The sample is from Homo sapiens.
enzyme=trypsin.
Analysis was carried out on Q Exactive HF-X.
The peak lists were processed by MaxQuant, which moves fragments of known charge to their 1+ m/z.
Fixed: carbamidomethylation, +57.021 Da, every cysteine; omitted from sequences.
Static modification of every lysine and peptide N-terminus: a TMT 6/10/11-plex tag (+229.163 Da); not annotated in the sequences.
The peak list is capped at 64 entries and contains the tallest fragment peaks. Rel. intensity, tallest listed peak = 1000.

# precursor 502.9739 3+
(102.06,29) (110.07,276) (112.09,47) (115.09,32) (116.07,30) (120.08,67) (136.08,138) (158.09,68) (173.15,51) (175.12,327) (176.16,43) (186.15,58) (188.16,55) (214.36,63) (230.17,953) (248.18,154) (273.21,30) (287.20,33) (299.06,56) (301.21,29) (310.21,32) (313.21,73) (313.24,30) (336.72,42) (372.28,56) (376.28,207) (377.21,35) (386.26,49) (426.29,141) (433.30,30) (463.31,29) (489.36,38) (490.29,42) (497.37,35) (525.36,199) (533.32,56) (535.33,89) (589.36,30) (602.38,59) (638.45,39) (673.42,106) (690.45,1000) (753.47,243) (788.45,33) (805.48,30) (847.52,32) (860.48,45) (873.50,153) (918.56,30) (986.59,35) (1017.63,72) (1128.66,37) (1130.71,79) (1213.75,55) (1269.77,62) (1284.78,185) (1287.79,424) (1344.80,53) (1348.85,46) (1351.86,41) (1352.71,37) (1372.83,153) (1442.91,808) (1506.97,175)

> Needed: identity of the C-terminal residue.
R, that is, arginine.

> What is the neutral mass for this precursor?
1505.900 Da, obtained as 3 × (m/z − 1.00728).

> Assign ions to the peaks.
112.09 imm(R-NH3); 158.09 y1-NH3+; 175.12 y1+; 230.17 whole tag; 310.21 y3++; 336.72 y4-H2O++; 377.21 b1+; 426.29 b2-CH4SO+; 490.29 b2+; 525.36 b3-CH4SO+; 589.36 b3+; 602.38 y3-NH3+; 638.45 b4-CH4SO+; 673.42 y4-NH3+; 690.45 y4+; 753.47 b5-CH4SO+; 788.45 y5-NH3+; 805.48 y5+; 918.56 y6+; 1017.63 y7+; 1130.71 y8+

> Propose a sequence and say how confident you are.
M[Oxidation]LVIDASKR
Confidence in the match: 99%